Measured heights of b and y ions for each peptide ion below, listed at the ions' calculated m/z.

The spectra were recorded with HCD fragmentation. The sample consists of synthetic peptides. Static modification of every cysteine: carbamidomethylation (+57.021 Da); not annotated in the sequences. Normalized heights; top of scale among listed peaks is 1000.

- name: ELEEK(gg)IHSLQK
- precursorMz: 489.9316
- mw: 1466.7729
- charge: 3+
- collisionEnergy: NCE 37
# Ion m/z | Intensity | label
147.113 | 770 | y1
243.134 | 190 | b2
275.171 | 280 | y2
306.677 | 190 | y5^2
363.219 | 80 | y6^2
372.182 | 100 | b5^2
388.255 | 340 | y3
475.287 | 910 | y4
484.288 | 70 | y7^2
501.219 | 180 | b4
548.809 | 80 | y8^2
612.346 | 1000 | y5
725.430 | 520 | y6
967.568 | 90 | y7

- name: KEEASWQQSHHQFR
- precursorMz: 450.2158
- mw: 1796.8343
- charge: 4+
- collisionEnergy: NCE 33
# Ion m/z | Intensity | label
175.119 | 298 | y1
258.145 | 128 | b2
294.156 | 255 | y4^2
322.187 | 319 | y2
362.686 | 489 | y5^2
366.172 | 64 | b6^2
387.187 | 192 | b3
406.202 | 426 | y6^2
450.246 | 745 | y3
458.225 | 277 | b4
470.231 | 255 | y7^2
534.260 | 234 | y8^2
545.257 | 702 | b5
557.254 | 21 | y13^3
587.305 | 1000 | y4
627.300 | 128 | y9^2
670.816 | 43 | y10^2
724.364 | 192 | y5
731.336 | 85 | b6
811.396 | 192 | y6
939.454 | 43 | y7

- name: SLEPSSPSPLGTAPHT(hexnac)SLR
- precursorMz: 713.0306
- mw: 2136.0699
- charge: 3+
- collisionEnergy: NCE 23
# Ion m/z | Intensity | label
175.119 | 79 | y1
201.123 | 1000 | b2
330.166 | 698 | b3
601.283 | 238 | b6
904.463 | 905 | y16^2
913.474 | 64 | y6
968.984 | 191 | y17^2
1224.611 | 64 | b13

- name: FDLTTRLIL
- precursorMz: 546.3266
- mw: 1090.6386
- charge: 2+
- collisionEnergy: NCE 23
# Ion m/z | Intensity | label
132.102 | 340 | y1
245.186 | 210 | y2
263.103 | 750 | b2
367.695 | 120 | b6^2
376.187 | 210 | b3
415.279 | 120 | y7^2
424.237 | 570 | b7^2
477.234 | 80 | b4
480.779 | 630 | b8^2
514.371 | 90 | y4
615.419 | 450 | y5
716.466 | 860 | y6
734.383 | 210 | b6
829.551 | 990 | y7
847.467 | 1000 | b7
944.578 | 280 | y8
960.551 | 500 | b8

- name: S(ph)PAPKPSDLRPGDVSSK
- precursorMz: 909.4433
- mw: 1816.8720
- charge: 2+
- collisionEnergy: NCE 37
# Ion m/z | Intensity | label
147.113 | 40 | y1
234.145 | 60 | y2
265.058 | 50 | b2
321.177 | 60 | y3
336.096 | 70 | b3
420.245 | 70 | y4
479.769 | 20 | y9^2
629.325 | 470 | y12^2
689.346 | 110 | y7
693.373 | 120 | y13^2
741.899 | 410 | y14^2
777.418 | 90 | y15^2
825.944 | 160 | y16^2
845.448 | 50 | y8
958.532 | 530 | y9
1073.559 | 40 | y10
1129.540 | 130 | b10
1160.591 | 60 | y11
1257.643 | 1000 | y12
1385.738 | 50 | y13
1482.791 | 340 | y14
1553.828 | 20 | y15